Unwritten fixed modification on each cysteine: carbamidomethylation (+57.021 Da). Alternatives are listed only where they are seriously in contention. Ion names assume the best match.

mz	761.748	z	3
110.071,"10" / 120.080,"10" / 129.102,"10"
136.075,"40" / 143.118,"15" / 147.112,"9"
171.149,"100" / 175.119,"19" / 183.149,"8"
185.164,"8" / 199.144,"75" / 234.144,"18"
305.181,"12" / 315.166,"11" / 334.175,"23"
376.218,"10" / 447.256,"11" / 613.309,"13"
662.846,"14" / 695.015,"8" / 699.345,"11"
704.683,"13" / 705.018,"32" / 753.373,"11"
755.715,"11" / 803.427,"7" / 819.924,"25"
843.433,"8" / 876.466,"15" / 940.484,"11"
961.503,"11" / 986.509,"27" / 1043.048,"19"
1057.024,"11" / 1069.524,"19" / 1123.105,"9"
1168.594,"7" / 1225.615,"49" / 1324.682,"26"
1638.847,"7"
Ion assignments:
147.112,y1+
234.144,y2+
305.181,y3+
376.218,y4+
447.256,y5+
803.427,y8+
940.484,y9+
1069.524,y10+
1168.594,y11+
1225.615,y12+
613.309,y12++
1324.682,y13+
662.846,y13++
1638.847,y16+
819.924,y16++
876.466,y17++
986.509,y19++
1043.048,y20++
199.144,b2+
129.102,y1-H2O+
171.149,a2+
315.166,internal LNS
334.175,internal LGY
110.071,H immonium
136.075,Y immonium
Rank 1: VVLGYLNSLVGVEHDQLAAASK
P(correct): 99%
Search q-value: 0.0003
Observed mass: 2282.222 Da

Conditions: Recorded for this sample: organism: Brassica napus; material: rapeseed protein isolate; extract: alkaline extraction, acid precipitation, soluble at pH 7.2, ultrafiltration 3 kDa. Peptides were generated by digestion with trypsin. Data were collected with HCD fragmentation on Orbitrap Exploris 480.